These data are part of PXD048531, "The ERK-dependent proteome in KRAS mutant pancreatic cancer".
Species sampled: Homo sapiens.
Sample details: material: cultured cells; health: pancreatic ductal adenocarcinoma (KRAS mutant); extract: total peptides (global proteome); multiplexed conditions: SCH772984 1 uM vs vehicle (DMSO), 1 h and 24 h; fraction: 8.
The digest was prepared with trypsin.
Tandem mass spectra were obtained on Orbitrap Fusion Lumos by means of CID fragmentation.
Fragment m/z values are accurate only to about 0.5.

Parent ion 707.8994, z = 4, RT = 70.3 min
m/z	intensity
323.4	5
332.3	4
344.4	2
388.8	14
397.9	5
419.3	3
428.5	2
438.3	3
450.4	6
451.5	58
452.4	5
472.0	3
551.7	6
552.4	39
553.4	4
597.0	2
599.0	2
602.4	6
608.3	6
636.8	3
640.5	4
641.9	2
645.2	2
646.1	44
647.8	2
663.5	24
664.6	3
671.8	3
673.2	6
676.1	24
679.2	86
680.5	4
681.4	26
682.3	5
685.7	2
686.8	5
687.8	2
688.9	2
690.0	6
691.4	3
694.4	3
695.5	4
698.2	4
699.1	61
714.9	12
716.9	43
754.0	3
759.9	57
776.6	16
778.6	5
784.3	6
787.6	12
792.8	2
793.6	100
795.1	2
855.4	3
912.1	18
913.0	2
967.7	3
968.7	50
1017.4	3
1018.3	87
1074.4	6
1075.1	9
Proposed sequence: [+304.2071]-NPPNQSSNERPPSLLVIETK[+304.2071]
Confidence in the match: 0.99
Alternatives: none found
Theoretical neutral mass: 2827.5689 Da | Error: -0.1 ppm | Matched intensity: 37% | Backbone bonds with an ion: 8 of 19 | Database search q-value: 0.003 | Precursor neutral mass: 2827.568 Da
Peak assignments: [(1018.3, "b16++"), (451.5, "y1"), (968.7, "b15++"), (552.4, "y2"), (681.4, "y3"), (663.5, "y3-H2O"), (912.1, "b14++"), (776.6, "y4-H2O"), (714.9, "b10++"), (452.4, "y1 M+1"), (682.3, "y3 M+1"), (553.4, "y2 M+1"), (664.6, "y3-H2O M+1"), (419.3, "b1")]